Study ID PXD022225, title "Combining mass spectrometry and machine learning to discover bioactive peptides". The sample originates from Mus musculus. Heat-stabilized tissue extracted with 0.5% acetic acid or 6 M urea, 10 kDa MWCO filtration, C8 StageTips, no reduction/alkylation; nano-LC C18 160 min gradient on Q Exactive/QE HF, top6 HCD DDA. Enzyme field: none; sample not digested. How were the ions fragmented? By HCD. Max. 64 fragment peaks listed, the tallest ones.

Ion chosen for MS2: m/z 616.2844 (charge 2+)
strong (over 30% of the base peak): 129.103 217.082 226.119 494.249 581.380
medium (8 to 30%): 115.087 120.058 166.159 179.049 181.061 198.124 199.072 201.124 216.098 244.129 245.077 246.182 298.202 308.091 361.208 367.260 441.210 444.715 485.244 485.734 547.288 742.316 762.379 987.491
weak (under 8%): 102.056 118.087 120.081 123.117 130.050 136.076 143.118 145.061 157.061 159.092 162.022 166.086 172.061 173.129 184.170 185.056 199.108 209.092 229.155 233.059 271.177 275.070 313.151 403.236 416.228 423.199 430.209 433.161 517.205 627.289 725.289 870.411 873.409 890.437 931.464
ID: DEPQSQWDKV
Probability correct: 99%
Modified residues: none
Elemental formula: C53H78N14O20
Backbone bonds with an ion: 7 of 9
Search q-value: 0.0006
Protein: Apolipoprotein A-I (Apoa1, Q00623)
Organism: Mus musculus
Annotated peaks: y8^2 494.249, a2 217.082, int PQ 226.119, y8 987.491, b2 245.077, y6 762.379, y2 246.182, int PQSQWD 742.316, y8-17^2 485.734, int PQSQ 441.210, int QS 216.098, int DK 244.129, y4 547.288, y3 361.208, y8-18^2 485.244, int PQ-28 198.124, int PQS 313.151, y7 890.437, int PQSQW 627.289, y1 118.087, Imm-W 159.092, int SQWD 517.205, Imm-E 102.056, y7-17 873.409, int WDK 430.209, y2-17 229.155